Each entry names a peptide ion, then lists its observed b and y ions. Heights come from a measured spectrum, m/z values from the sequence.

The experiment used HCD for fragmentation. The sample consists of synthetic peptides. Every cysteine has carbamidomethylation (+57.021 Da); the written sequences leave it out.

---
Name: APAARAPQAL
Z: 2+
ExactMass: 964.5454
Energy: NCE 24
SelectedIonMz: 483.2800
msms:
- [132.102, 7, "y1"]
- [169.097, 20, "b2"]
- [203.139, 20, "y2"]
- [240.134, 8, "b3"]
- [311.171, 3, "b4"]
- [318.185, 1, "b7^2+"]
- [382.214, 54, "b8^2+"]
- [399.235, 2, "y8^2+"]
- [417.733, 60, "b9^2+"]
- [428.250, 9, "y4"]
- [447.761, 100, "y9^2+"]
- [467.272, 8, "b5"]
- [499.287, 4, "y5"]
- [538.310, 13, "b6"]
- [635.362, 1, "b7"]
- [655.389, 6, "y6"]
- [726.426, 15, "y7"]
- [763.421, 30, "b8"]
- [797.463, 49, "y8"]
- [834.458, 13, "b9"]
- [894.516, 5, "y9"]

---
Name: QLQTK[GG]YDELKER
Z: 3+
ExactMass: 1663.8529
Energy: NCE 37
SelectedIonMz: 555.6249
msms:
- [175.119, 40, "y1"]
- [216.632, 2, "y3^2+"]
- [242.150, 13, "b2"]
- [273.174, 13, "y4^2+"]
- [304.162, 31, "y2"]
- [337.695, 3, "y5^2+"]
- [370.208, 4, "b3"]
- [395.209, 11, "y6^2+"]
- [432.257, 60, "y3"]
- [476.740, 19, "y7^2+"]
- [545.341, 52, "y4"]
- [597.809, 14, "y8^2+"]
- [648.333, 13, "y9^2+"]
- [674.383, 55, "y5"]
- [789.410, 79, "y6"]
- [952.473, 100, "y7"]
- [1194.611, 9, "y8"]
- [1295.659, 4, "y9"]

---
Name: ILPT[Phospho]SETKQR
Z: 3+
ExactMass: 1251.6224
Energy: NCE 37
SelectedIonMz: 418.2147
msms:
- [175.119, 100, "y1"]
- [227.175, 15, "b2"]
- [266.664, 10, "y4^2+"]
- [303.178, 34, "y2"]
- [374.701, 7, "y6^2+"]
- [431.272, 22, "y3"]
- [532.320, 72, "y4"]
- [661.363, 32, "y5"]
- [748.395, 50, "y6"]

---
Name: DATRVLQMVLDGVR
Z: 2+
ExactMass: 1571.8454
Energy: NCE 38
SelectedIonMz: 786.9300
msms:
- [175.119, 31, "y1"]
- [187.071, 5, "b2"]
- [274.187, 2, "y2"]
- [288.119, 4, "b3"]
- [331.209, 100, "y3"]
- [392.719, 3, "b7^2+"]
- [444.220, 7, "b4"]
- [446.236, 4, "y4"]
- [458.239, 2, "b8^2+"]
- [507.774, 1, "b9^2+"]
- [543.289, 3, "b5"]
- [559.320, 5, "y5"]
- [643.374, 2, "y11^2+"]
- [656.373, 3, "b6"]
- [658.388, 7, "y6"]
- [693.898, 2, "y12^2+"]
- [729.417, 47, "y13^2+"]
- [784.431, 10, "b7"]
- [789.429, 11, "y7"]
- [915.472, 10, "b8"]
- [917.487, 14, "y8"]
- [1014.540, 9, "b9"]
- [1030.571, 20, "y9"]
- [1127.624, 14, "b10"]
- [1129.640, 14, "y10"]
- [1242.651, 44, "b11"]
- [1299.673, 8, "b12"]
- [1398.741, 2, "b13"]

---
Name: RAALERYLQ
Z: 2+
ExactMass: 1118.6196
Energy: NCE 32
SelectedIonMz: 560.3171
msms:
- [147.076, 59, "y1"]
- [228.146, 7, "b2"]
- [260.160, 13, "y2"]
- [299.183, 11, "b3"]
- [349.209, 78, "b6^2+"]
- [412.267, 37, "b4"]
- [430.741, 24, "b7^2+"]
- [487.283, 21, "b8^2+"]
- [541.309, 61, "b5"]
- [579.325, 39, "y4"]
- [708.367, 13, "y5"]
- [821.452, 20, "y6"]
- [892.489, 67, "y7"]
- [963.526, 100, "y8"]

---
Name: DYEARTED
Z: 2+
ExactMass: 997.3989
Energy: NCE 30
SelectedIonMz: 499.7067
msms:
- [134.045, 7, "y1"]
- [279.098, 21, "b2"]
- [408.140, 4, "b3"]
- [433.188, 1, "b7^2+"]
- [442.193, 2, "y7^2+"]
- [520.236, 10, "y4"]
- [591.273, 54, "y5"]
- [635.278, 3, "b5"]
- [720.316, 100, "y6"]
- [736.326, 2, "b6"]
- [865.369, 4, "b7"]

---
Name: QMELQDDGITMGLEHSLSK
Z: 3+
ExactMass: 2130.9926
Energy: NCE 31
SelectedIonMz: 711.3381
msms:
- [147.113, 19, "y1"]
- [234.145, 30, "y2"]
- [260.106, 19, "b2"]
- [347.229, 6, "y3"]
- [389.149, 18, "b3"]
- [434.261, 19, "y4"]
- [435.738, 18, "y8^2+"]
- [501.258, 23, "y9^2+"]
- [502.233, 6, "b4"]
- [551.782, 34, "y10^2+"]
- [571.320, 30, "y5"]
- [608.324, 3, "y11^2+"]
- [636.834, 15, "y12^2+"]
- [694.348, 6, "y13^2+"]
- [700.362, 30, "y6"]
- [751.861, 39, "y14^2+"]
- [813.446, 13, "y7"]
- [815.891, 21, "y15^2+"]
- [870.468, 100, "y8"]
- [872.433, 27, "y16^2+"]
- [917.367, 11, "b8"]
- [936.954, 25, "y17^2+"]
- [1001.508, 52, "y9"]
- [1102.556, 82, "y10"]
- [1272.662, 5, "y12"]
- [1387.689, 4, "y13"]

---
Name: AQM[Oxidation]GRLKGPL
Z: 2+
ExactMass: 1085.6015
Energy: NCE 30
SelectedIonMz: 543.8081
msms:
- [132.102, 3, "y1"]
- [200.103, 29, "b2"]
- [229.155, 100, "y2"]
- [286.176, 39, "y3"]
- [347.138, 3, "b3"]
- [401.224, 2, "b7^2+"]
- [414.271, 8, "y4"]
- [429.734, 5, "b8^2+"]
- [444.260, 15, "y8^2+"]
- [478.261, 7, "b9^2+"]
- [508.289, 12, "y9^2+"]
- [527.355, 2, "y5"]
- [560.261, 4, "b5"]
- [673.345, 7, "b6"]
- [740.478, 15, "y7"]
- [801.440, 39, "b7"]
- [858.461, 16, "b8"]
- [887.513, 33, "y8"]